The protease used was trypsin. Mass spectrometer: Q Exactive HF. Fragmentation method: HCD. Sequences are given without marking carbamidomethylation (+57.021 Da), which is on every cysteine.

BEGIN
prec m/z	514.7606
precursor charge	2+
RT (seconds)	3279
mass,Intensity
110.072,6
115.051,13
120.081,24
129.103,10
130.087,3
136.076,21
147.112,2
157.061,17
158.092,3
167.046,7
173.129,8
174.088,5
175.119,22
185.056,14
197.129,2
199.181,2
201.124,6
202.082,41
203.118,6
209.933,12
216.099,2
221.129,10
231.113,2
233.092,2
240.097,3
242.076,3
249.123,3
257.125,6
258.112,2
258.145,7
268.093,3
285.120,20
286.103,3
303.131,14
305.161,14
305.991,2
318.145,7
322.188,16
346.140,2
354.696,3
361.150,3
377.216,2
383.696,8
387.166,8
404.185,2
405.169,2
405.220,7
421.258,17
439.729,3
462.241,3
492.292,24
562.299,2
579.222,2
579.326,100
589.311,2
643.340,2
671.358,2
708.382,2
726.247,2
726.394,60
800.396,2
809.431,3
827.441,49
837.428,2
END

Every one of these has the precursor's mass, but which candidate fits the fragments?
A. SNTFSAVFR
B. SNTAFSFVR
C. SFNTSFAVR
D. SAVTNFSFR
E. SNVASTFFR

Select A (SNTFSAVFR). The b and y ion matches total 9 for A, 6 for B, 3 for C, 3 for D and 4 for E.

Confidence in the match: near certain, 99%
Fragment matches:
| m/z | ion |
|---|---|
| 120.08 | F immonium |
| 158.09 | y1-NH3+ |
| 174.09 | a2+ |
| 175.12 | y1+ |
| 185.06 | b2-NH3+ |
| 202.08 | b2+ |
| 216.10 | int. NT |
| 221.13 | int. TF-CO |
| 231.11 | int. TF-H2O |
| 249.12 | int. TF |
| 258.15 | int. SAV |
| 285.12 | b3-H2O+ |
| 286.10 | b3-NH3+ |
| 303.13 | b3+ |
| 305.16 | y2-NH3+ |
| 322.19 | y2+ |
| 354.70 | y6-H2O++ |
| 405.22 | y7-H2O++ |
| 421.26 | y3+ |
| 462.24 | y8-H2O++ |
| 492.29 | y4+ |
| 562.30 | y5-NH3+ |
| 579.33 | y5+ |
| 708.38 | y6-H2O+ |
| 726.39 | y6+ |
| 809.43 | y7-H2O+ |
| 827.44 | y7+ |